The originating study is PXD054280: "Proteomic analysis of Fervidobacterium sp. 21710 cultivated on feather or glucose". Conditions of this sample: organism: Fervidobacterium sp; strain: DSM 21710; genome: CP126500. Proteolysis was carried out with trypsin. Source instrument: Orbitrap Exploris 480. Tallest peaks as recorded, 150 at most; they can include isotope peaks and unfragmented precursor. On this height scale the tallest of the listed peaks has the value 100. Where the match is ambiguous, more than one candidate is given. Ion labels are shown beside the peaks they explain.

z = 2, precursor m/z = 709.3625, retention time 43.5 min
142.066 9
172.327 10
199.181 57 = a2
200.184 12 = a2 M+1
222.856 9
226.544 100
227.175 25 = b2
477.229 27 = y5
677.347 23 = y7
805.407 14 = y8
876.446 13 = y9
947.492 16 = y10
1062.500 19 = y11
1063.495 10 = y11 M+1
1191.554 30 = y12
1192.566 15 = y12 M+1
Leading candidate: ILEDAAQSIGSEGK
ID confidence: 99%
Alternative assignments: none in contention
PTMs: none
Formula: C59H100N16O24
Precursor mass error: +0.6 ppm
Intensity explained: 67%
Bond coverage: 7 of 13
Precursor neutral mass: 1416.710 Da
Order not fixed by the main ion series: S8-I9, G10-K14